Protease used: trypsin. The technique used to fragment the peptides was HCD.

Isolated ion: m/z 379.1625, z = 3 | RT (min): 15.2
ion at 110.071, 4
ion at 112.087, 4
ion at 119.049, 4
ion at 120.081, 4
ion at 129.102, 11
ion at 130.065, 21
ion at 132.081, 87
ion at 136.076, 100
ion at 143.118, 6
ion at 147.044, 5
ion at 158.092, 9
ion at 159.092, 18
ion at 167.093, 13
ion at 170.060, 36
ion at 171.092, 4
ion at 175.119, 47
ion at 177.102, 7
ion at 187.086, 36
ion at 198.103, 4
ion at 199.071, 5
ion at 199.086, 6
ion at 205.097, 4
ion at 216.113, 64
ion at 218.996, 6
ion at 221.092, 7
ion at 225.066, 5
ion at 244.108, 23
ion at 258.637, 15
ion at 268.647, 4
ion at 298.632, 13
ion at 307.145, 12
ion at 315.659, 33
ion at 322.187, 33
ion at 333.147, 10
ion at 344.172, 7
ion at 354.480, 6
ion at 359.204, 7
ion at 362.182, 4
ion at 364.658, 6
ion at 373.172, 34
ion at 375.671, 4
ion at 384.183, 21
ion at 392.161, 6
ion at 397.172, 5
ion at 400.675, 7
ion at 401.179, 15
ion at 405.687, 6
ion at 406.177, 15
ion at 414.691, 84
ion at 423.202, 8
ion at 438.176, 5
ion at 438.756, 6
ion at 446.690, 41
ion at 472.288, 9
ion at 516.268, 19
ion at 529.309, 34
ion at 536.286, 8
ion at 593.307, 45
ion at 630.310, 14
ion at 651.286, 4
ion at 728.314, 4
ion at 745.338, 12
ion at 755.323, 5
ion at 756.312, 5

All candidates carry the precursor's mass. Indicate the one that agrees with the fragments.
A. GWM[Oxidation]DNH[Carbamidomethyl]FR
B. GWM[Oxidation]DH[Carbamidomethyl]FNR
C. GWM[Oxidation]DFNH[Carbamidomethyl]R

Answer: A, GWM[Oxidation]DNH[Carbamidomethyl]FR. A count of matched b and y ions gives 10 for A, 7 for B and 7 for C.

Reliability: probable
Peak assignments: 175.119 = y1, 322.187 = y2, 516.268 = y3, 258.637 = y3^2, 630.310 = y4, 315.659 = y4^2, 745.338 = y5, 373.172 = y5^2, 446.690 = y6^2, 244.108 = b2, 158.092 = y1-NH3, 307.145 = y4-NH3^2, 728.314 = y5-NH3, 364.658 = y5-NH3^2, 414.691 = y6-CH4SO^2, 438.176 = y6-NH3^2, 216.113 = a2, 110.071 = H immonium, 112.087 = R-NH3 immonium, 120.081 = F immonium, 159.092 = W immonium